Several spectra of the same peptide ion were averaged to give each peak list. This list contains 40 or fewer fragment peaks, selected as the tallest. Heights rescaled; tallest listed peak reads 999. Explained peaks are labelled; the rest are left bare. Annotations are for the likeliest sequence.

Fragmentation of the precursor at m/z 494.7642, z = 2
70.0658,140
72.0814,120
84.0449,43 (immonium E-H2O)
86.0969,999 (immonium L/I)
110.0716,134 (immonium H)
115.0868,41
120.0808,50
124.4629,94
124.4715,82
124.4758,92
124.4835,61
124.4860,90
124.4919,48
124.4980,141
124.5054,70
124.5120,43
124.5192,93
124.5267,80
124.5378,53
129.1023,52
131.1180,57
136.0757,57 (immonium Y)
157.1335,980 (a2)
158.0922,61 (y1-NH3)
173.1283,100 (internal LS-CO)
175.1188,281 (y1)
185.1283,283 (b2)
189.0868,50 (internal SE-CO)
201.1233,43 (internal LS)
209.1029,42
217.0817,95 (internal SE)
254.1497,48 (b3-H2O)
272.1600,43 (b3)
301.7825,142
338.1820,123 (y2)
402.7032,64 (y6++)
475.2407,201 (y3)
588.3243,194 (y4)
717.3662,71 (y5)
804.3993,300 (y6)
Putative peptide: ALSELHYR (0.99)
PTMs: none
Bond coverage: 6 of 7
From protein: Probable S-methylmethionine permease (mmuP, Q47689)
Residues: 397-404
Organism: Escherichia coli

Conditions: Sampled organism(s): Escherichia coli. Fragmentation technique: HCD.